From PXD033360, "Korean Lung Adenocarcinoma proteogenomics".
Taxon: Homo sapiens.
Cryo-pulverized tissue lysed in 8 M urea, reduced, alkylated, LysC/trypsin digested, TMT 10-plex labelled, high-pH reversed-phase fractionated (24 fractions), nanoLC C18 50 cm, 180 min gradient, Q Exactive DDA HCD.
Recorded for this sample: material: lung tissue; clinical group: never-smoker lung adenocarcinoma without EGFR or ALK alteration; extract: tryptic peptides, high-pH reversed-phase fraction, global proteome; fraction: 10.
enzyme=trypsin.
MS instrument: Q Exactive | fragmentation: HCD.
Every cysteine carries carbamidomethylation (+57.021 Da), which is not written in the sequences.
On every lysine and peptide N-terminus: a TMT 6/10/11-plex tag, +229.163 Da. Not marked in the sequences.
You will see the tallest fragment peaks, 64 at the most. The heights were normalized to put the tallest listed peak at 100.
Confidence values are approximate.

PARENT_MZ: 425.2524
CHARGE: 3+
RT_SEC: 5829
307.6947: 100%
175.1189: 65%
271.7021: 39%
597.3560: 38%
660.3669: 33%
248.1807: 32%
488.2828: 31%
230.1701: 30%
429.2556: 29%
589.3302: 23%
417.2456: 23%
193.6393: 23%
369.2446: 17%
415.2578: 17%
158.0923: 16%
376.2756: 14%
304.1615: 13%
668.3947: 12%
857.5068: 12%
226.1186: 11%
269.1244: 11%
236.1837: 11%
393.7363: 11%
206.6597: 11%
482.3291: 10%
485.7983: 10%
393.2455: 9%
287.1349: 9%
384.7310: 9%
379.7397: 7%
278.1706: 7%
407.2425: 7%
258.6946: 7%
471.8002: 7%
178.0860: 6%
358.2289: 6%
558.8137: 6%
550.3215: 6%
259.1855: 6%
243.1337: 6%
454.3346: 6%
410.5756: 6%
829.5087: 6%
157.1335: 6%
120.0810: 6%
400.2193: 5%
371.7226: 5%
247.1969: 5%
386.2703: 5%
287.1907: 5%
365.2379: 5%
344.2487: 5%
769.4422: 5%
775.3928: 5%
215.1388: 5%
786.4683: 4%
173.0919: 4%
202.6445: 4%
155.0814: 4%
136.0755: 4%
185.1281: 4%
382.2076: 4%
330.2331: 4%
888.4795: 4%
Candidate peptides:
1. RLDATALER	0.99
Mods: only the fixed ones
Molecular formula: C51[13C]4H97N16[15N]O17
Calculated mass: 1272.7353 Da
Precursor mass error: +0.1 ppm
Explained intensity: 66%
From protein: Rho guanine nucleotide exchange factor 11 (ARHGEF11, O15085)
Organism: Homo sapiens
Precursor neutral mass: 1272.735 Da
Residues the ladder does not order: none
Ions assigned: 175.1189 (y(1)+ +R), 304.1615 (y(2)+ +E), 417.2456 (y(3)+ +L), 488.2828 (y(4)+ +A), 589.3302 (y(5)+ +T), 660.3669 (y(6)+ +A), 775.3928 (y(7)+ +D), 888.4795 (y(8)+ +L), 386.2703 (b(1)+ +R), 193.6393 (b(1)++), 307.6947 (b(3)++ +LD), 786.4683 (b(5)+ +AT), 393.7363 (b(5)++), 857.5068 (b(6)+ +A), 429.2556 (b(6)++), 485.7983 (b(7)++ +L), 550.3215 (b(8)++ +E), 158.0923 (y(1)-NH3+), 287.1349 (y(2)-NH3+), 400.2193 (y(3)-NH3+), 482.3291 (b(2)-NH3+), 597.3560 (b(3)-NH3+), 668.3947 (b(4)-NH3+), 769.4422 (b(5)-NH3+), 384.7310 (b(5)-H2O++), 829.5087 (a(6)+), 155.0814 (int(AT-H2O)), 157.1335 (int(AL-CO)), 173.0919 (int(AT)), 185.1281 (int(AL)), 215.1388 (int(LE-CO)), 243.1337 (int(LE)), 230.1701 (tag ion)